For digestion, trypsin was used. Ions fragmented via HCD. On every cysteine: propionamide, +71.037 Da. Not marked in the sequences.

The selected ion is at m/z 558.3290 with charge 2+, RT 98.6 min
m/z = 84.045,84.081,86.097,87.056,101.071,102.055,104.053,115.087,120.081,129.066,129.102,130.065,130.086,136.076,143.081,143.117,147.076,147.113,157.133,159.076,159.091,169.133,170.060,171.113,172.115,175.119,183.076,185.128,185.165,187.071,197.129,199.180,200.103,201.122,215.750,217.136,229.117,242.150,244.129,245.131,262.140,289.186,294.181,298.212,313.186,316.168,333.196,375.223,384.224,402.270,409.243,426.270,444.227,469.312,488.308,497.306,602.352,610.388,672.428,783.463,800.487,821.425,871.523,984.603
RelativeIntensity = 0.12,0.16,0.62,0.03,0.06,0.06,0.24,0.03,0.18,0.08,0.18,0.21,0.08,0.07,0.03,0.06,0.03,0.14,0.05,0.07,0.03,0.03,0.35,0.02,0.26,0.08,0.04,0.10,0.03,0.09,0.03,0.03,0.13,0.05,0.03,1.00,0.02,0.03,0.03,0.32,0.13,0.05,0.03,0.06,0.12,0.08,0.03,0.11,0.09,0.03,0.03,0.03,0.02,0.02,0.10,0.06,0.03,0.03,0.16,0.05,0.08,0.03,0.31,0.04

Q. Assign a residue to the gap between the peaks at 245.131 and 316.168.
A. Spacing 71.037 -> alanine (A), residue mass 71.037.

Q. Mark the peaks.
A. 147.113 is y_1 +K, 262.140 is y_2 +D, 375.223 is y_3 +L, 488.308 is y_4 +L, 672.428 is y_6 +IA, 800.487 is y_7 +Q, 871.523 is y_8 +A, 984.603 is y_9 +L, 245.131 is b_2 +ML, 316.168 is b_3 +A, 444.227 is b_4 +Q, 129.102 is y_1-H2O, 130.086 is y_1-NH3, 244.129 is y_2-H2O, 783.463 is y_7-NH3, 217.136 is a_2, 157.133 is int(LA-CO), 185.128 is int(LA), 200.103 is int(AQ), 201.122 is int(LD-CO), 229.117 is int(LD), 242.150 is int(QI), 298.212 is int(IAL), 313.186 is int(LAQ), 384.224 is int(AQIA), 426.270 is int(LAQI), 84.045 is immonium Q-NH3, 84.081 is immonium K-NH3, 86.097 is immonium L/I, 101.071 is immonium Q, 104.053 is immonium M

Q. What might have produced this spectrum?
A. MLAQIALLDK
Chance of being right: 0.99

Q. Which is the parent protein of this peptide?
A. Ribosomal protein L20 (rpl20, G9FIE1, Phaeocystis antarctica), residues 94 to 103; it is shared, with other genes numbering 1.

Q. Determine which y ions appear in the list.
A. y1, y2, y3, y4, y6, y7, y8 and y9.